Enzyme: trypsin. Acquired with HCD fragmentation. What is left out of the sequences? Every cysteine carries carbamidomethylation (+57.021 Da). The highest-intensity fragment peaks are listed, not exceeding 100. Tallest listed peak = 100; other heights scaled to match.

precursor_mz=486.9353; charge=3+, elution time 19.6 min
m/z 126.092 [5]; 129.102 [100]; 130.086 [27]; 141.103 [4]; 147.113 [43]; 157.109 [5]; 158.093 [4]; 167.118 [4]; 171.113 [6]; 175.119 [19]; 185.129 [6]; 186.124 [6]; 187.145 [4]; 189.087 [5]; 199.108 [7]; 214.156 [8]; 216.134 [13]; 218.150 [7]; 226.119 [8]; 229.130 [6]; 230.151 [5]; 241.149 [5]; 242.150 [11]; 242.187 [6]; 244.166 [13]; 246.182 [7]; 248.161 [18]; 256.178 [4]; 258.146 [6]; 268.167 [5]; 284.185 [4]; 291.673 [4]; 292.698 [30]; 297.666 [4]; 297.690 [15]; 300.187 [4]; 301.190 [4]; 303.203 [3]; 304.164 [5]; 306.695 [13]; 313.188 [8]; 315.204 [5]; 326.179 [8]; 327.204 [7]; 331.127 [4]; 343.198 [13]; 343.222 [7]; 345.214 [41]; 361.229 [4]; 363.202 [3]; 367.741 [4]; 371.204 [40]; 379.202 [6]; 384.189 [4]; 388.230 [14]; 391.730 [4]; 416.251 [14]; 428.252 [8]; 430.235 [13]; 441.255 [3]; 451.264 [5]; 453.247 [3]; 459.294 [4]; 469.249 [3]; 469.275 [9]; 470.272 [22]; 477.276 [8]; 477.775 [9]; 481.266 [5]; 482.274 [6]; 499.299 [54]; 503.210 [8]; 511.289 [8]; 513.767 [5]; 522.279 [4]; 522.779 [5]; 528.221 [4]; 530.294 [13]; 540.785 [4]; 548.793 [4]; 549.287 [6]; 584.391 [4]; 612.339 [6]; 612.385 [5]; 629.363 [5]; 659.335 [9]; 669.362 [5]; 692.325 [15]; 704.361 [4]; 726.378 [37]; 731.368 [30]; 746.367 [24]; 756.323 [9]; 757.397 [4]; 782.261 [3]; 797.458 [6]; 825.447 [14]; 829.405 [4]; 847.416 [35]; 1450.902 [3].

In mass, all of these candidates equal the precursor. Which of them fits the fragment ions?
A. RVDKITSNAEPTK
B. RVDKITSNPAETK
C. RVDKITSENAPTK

RVDKITSENAPTK, listed as C.

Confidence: 0.99
Ions assigned:
147.11 → y1
248.16 → y2
345.21 → y3
416.25 → y4
530.29 → y5
659.34 → y6
746.37 → y7
847.42 → y8
256.18 → b2
371.20 → b3
499.30 → b4
612.39 → b5
306.70 → b5²⁺
522.28 → b9²⁺
129.10 → y1-H2O
130.09 → y1-NH3
230.15 → y2-H2O
327.20 → y3-H2O
829.41 → y8-H2O
482.27 → b4-NH3
241.15 → b4-H2O²⁺
297.69 → b5-H2O²⁺
391.73 → b7-H2O²⁺
513.77 → b9-NH3²⁺
548.79 → b10-H2O²⁺
549.29 → b10-NH3²⁺
584.39 → a5
331.13 → int(SEN)
343.20 → int(VDK)
384.19 → int(NAPT)